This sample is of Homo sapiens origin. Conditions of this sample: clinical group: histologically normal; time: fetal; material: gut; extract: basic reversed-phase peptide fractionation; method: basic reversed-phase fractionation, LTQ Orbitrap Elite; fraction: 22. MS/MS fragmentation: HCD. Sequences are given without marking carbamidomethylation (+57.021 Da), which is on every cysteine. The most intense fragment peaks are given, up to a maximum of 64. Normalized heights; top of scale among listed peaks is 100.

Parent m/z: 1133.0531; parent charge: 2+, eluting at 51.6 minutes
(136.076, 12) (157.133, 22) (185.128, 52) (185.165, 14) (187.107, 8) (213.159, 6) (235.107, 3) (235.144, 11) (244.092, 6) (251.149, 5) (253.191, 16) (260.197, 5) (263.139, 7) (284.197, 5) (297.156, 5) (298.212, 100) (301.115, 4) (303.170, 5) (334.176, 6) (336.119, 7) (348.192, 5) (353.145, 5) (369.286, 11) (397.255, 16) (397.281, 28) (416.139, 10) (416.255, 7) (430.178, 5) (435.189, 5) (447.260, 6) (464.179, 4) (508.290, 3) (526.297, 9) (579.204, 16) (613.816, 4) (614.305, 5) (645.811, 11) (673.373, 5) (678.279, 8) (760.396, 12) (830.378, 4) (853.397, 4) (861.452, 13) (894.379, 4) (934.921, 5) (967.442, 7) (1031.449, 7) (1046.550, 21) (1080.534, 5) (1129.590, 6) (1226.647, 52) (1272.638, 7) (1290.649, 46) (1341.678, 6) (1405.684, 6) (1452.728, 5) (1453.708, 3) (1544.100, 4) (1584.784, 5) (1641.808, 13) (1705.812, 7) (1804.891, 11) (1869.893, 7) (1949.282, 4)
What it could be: {"ALIVYGDQDPM[Oxidation]GQTSFEHLK": "very likely, 90%"}
Chemical formula: C100H153N25O33S
Calculated monoisotopic mass: 2264.0783 Da
Bonds covered: 10 of 19
Protein match: Putative protein-lysine deacylase ABHD14B (ABHD14B, Q96IU4)
Position in protein: 154-173
Organism: Homo sapiens
Measured neutral mass: 2264.092 Da
Ions assigned: {"136.076": "Y immonium", "157.133": "a2", "185.128": "b2", "185.165": "internal IV-CO", "213.159": "internal IV", "235.107": "internal SF", "235.144": "internal VY-CO", "244.092": "internal DQ", "251.149": "internal HL", "260.197": "y2", "263.139": "internal VY", "298.212": "b3", "301.115": "internal GDQ", "336.119": "internal YGD", "369.286": "a4", "397.255": "y3", "397.281": "b4", "416.139": "internal GDQD", "430.178": "internal PM[Oxidation]GQ", "435.189": "internal VYGD", "464.179": "internal YGDQ", "508.290": "y4-H2O", "526.297": "y4", "645.811": "y11^2+", "673.373": "y5", "760.396": "y6", "861.452": "y7"}